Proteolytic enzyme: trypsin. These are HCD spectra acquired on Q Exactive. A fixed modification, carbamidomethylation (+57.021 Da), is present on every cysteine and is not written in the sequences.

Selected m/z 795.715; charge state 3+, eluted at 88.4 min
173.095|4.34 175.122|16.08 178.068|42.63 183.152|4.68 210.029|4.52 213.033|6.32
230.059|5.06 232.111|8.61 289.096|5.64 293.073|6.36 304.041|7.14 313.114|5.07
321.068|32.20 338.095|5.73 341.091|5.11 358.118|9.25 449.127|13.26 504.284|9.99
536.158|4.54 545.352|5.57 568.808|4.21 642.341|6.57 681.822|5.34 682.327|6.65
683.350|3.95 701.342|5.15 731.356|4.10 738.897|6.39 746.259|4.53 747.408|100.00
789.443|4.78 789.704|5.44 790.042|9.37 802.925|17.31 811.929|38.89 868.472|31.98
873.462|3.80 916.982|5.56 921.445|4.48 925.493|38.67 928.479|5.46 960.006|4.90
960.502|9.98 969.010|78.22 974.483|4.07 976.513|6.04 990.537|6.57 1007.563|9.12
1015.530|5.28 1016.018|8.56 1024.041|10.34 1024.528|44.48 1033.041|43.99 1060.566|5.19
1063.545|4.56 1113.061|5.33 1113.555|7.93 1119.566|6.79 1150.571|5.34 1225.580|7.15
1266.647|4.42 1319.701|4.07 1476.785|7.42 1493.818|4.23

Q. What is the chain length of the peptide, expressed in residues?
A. It has 19 residues.

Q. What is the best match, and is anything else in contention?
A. CCQSNLEPLFEGYIETLRR (high, 99%)

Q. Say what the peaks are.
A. y12++ = 747.408, y16++ = 969.010, y17-NH3++ = 1024.528, y17++ = 1033.041, y13++ = 811.929, y15++ = 925.493, b2 = 321.068, y14++ = 868.472, y13-H2O++ = 802.925, b3 = 449.127, y17-H2O++ = 1024.041, y8++ = 504.284, y16-NH3++ = 960.502, prec-NH3+++ = 790.042, y8 = 1007.563, y18++ 13C = 1113.555, y12-NH3 = 1476.785, y10++ = 642.341, y8-NH3 = 990.537, y12-NH3++ = 738.897, a2 = 293.073, int. CQ = 289.096, y4 = 545.352, y15-NH3++ = 916.982, y18++ = 1113.061, y16-H2O++ = 960.006, b4 = 536.158, b6-NH3 = 746.259, y10-NH3 = 1266.647, y12 = 1493.818, y9++ = 568.808

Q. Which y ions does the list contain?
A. y4, y8, y9, y10, y12, y13, y14, y15, y16, y17 and y18.

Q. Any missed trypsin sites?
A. The sequence shows 1: after R18.

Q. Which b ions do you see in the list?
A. b2, b3 and b4.